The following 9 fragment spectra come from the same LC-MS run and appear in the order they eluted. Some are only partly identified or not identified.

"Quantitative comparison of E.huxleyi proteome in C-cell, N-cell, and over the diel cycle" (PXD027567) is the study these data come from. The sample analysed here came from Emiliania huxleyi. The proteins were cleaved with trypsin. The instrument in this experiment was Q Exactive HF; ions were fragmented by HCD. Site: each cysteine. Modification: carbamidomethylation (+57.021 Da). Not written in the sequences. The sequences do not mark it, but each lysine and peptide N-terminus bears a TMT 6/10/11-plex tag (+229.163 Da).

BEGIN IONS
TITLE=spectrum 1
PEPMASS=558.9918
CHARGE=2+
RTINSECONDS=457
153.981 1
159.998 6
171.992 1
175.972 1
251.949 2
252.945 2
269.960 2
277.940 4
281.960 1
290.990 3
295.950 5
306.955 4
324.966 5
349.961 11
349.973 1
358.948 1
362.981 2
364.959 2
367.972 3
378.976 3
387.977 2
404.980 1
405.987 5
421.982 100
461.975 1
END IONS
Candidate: no peptide assigned
Observed mass: 1115.969 Da

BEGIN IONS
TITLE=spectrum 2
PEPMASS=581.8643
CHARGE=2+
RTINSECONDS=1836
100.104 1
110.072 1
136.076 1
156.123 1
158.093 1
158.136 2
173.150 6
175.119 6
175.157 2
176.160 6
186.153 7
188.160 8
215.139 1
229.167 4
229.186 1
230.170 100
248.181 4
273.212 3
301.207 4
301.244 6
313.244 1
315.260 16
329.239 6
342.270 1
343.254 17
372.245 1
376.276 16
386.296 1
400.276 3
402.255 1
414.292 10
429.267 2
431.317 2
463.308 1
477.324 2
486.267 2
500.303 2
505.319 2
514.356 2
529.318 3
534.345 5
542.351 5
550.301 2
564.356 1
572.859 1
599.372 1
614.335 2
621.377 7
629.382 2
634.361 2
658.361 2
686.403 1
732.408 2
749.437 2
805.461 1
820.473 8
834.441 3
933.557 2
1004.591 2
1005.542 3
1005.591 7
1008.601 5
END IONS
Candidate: IAQSGTK, 90%
Formula: C45[13C]8H93N11[15N]2O15 | Calculated monoisotopic mass: 1161.7123 Da | Observed mass: 1161.714 Da
Peak identities: {"y1": 376.28, "y2": 477.32, "y3": 534.35, "y4": 621.38, "y5": 749.44, "y6": 820.47, "b1": 343.25, "b2": 414.29, "b3": 542.35, "b4": 629.38, "b5": 686.40, "y5-NH3": 732.41, "a1": 315.26, "a2": 386.30, "a3": 514.36, "p-H2O++": 572.86, "whole tag": 230.17}

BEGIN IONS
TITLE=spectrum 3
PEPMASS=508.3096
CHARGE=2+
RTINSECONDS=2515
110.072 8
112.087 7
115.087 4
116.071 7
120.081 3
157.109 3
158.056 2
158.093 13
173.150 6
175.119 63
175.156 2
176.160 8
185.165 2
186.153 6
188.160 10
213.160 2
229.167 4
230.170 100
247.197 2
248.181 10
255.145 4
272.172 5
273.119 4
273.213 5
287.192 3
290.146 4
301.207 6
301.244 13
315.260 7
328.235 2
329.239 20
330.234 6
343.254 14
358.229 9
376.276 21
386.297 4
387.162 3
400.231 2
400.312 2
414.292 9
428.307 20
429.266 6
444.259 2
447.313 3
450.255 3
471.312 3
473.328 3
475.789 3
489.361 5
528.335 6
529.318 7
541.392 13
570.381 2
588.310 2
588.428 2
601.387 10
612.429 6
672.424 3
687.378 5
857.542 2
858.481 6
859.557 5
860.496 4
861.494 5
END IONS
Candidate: VVLANDR, 85%
Formula: C41[13C]4H79N12[15N]O13 | Calculated monoisotopic mass: 1014.6025 Da | Protein: Uncharacterized protein (EMIHUDRAFT_363991, R1B540) | Position in protein: 66-72 | Observed mass: 1014.605 Da
Peak identities: {"y1": 175.12, "y2": 290.15, "y5": 588.31, "y6": 687.38, "b1": 329.24, "b2": 428.31, "b3": 541.39, "b4": 612.43, "y1-H2O": 157.11, "y1-NH3": 158.09, "y2-NH3": 273.12, "y3-NH3": 387.16, "a1": 301.24, "a2": 400.31, "imm. R-NH3": 112.09, "whole tag": 230.17}

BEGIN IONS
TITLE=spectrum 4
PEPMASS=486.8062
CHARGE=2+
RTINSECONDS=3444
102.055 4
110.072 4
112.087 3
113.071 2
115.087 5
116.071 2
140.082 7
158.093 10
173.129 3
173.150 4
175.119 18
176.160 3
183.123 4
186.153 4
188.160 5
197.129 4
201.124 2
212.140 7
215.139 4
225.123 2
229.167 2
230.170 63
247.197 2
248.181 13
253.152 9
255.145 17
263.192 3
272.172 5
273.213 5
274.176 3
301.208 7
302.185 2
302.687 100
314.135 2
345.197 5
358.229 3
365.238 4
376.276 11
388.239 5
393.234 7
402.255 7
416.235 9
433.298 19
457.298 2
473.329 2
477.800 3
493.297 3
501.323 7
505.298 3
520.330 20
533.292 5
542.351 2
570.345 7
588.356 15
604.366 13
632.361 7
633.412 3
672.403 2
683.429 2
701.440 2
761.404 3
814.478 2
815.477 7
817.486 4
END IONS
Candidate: AVTSLPR, 75%
Observed mass: 971.598 Da
Peak identities: {"y1": 175.12, "y2": 272.17, "y6": 672.40, "b1": 301.21, "b3": 501.32, "b4": 588.36, "b5": 701.44, "y1-NH3": 158.09, "y2-NH3": 255.15, "b4-H2O": 570.35, "b5-H2O": 683.43, "a1": 273.21, "a3": 473.33, "p-H2O++": 477.80, "imm. R-NH3": 112.09, "whole tag": 230.17}

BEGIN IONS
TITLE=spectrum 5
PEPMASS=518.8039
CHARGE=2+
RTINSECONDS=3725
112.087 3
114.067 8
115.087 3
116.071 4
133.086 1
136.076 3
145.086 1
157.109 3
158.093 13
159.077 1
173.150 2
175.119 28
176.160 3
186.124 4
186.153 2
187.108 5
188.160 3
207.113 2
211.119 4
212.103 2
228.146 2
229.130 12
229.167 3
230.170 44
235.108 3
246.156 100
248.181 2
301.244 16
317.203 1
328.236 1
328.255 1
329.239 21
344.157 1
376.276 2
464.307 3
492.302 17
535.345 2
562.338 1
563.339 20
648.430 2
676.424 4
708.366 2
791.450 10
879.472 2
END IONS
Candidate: VYALDAR, 40%
Observed mass: 1035.593 Da
Peak identities: {"y1": 175.12, "y2": 246.16, "y6": 708.37, "b1": 329.24, "b2": 492.30, "b3": 563.34, "b4": 676.42, "b5": 791.45, "y1-H2O": 157.11, "y1-NH3": 158.09, "y2-H2O": 228.15, "y2-NH3": 229.13, "y3-NH3": 344.16, "a1": 301.24, "a2": 464.31, "a3": 535.35, "a4": 648.43, "internal YA-CO": 207.11, "internal YA": 235.11, "imm. R-NH3": 112.09, "imm. Y": 136.08, "whole tag": 230.17}

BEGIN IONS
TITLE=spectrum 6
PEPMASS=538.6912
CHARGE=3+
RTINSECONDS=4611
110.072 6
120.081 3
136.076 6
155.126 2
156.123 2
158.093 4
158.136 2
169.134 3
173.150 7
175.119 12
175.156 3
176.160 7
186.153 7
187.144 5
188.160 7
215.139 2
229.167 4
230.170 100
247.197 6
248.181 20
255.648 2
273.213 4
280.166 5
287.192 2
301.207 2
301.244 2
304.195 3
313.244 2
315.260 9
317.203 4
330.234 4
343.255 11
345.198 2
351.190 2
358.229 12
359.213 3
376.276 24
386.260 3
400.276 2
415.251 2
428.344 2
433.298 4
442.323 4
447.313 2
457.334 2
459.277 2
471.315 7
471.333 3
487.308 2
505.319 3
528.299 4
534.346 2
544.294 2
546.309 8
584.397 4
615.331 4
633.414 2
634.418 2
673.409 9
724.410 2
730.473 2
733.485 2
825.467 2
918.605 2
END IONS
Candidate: QLLKPAEK, 45%; else QILKPAEK, 45%
Observed mass: 1613.052 Da
Peak identities for the leading candidate: {"y1": 376.28, "y2": 505.32, "y4": 673.41, "b1": 358.23, "b2": 471.32, "b3": 584.40, "b4++": 471.33, "y2-H2O": 487.31, "y3-NH3++": 280.17, "a1": 330.23, "whole tag": 230.17}

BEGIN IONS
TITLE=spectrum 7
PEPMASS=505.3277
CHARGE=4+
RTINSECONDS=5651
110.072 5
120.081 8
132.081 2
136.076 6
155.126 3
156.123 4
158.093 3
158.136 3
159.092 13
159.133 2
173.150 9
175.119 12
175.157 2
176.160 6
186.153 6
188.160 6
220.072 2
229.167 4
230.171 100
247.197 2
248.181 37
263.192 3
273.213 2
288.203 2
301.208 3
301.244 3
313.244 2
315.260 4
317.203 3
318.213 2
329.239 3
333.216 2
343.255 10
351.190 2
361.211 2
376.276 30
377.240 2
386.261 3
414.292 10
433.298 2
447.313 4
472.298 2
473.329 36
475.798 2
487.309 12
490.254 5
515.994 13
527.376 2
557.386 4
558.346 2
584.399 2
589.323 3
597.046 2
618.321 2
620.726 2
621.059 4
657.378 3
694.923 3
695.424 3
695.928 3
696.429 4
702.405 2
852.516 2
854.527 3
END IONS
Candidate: unknown
Observed mass: 2017.282 Da

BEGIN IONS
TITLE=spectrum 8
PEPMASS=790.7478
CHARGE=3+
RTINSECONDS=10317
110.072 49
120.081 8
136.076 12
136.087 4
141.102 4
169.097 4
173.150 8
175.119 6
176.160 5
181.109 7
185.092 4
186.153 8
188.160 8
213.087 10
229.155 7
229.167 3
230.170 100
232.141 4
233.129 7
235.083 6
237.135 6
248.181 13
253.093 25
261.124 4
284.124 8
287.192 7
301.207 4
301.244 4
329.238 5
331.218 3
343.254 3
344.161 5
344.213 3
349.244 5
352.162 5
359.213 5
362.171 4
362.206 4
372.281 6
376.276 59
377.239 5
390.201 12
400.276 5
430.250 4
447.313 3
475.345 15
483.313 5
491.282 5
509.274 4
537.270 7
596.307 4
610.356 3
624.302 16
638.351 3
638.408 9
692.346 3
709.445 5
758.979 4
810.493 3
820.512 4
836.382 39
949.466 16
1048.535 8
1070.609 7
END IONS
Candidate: CFSPDIVHDPYTAYVK, 99%
Formula: C104[13C]8H166N22[15N]2O30S | Calculated monoisotopic mass: 2369.2131 Da | Protein: C2 domain-containing protein (EMIHUDRAFT_111026, R1FHL7) | Position in protein: 1597-1612 | Observed mass: 2369.222 Da
Peak identities: {"y1": 376.28, "y2": 475.35, "y3": 638.41, "y4": 709.45, "y5": 810.49, "y7": 1070.61, "b1": 390.20, "b2": 537.27, "b3": 624.30, "b5": 836.38, "b6": 949.47, "b7": 1048.54, "a1": 362.21, "a2": 509.27, "a3": 596.31, "internal SP": 185.09, "internal PD": 213.09, "internal PY-CO": 233.13, "internal VH": 237.14, "internal HD": 253.09, "internal PY": 261.12, "internal PYT-H2O": 344.16, "internal VHD": 352.16, "internal PYT": 362.17, "imm. H": 110.07, "imm. F": 120.08, "imm. Y": 136.08, "whole tag": 230.17}

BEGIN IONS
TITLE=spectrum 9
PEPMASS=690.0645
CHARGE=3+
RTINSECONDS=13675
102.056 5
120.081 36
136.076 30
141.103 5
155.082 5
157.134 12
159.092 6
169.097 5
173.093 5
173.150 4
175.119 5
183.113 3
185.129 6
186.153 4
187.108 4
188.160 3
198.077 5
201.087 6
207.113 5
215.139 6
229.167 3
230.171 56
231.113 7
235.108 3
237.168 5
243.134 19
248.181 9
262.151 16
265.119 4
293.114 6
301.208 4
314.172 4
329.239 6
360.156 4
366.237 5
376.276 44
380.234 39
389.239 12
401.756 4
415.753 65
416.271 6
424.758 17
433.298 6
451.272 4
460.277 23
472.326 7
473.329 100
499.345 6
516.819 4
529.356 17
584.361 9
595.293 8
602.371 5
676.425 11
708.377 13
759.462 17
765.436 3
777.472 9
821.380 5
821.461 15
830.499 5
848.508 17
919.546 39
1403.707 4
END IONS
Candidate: not identified
Observed mass: 2067.172 Da